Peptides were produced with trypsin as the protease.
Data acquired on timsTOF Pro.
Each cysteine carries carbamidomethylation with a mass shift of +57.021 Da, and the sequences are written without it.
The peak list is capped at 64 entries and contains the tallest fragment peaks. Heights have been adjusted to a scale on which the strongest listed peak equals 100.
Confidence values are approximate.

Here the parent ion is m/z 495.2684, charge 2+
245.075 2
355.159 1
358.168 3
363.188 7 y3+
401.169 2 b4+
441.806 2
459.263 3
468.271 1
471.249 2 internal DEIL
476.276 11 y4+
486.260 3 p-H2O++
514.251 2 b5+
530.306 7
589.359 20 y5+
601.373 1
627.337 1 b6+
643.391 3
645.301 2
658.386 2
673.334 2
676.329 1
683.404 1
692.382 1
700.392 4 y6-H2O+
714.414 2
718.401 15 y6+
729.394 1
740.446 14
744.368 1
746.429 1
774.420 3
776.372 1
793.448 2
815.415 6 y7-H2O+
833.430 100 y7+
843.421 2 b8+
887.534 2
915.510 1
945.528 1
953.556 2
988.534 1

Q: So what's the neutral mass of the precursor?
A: Evaluating 2 × (m/z − 1.00728) gives 988.522 Da.

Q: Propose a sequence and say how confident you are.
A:
1) GVDEILTDK, probability 90%

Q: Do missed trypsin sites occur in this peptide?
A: No missed cleavages.

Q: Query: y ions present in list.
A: y3, y4, y5, y6 and y7.

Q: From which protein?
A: Rab GDP dissociation inhibitor (AM587_10009401, W2G5Z9), residues 272 to 280; the same sequence is also encoded elsewhere (other genes: 1).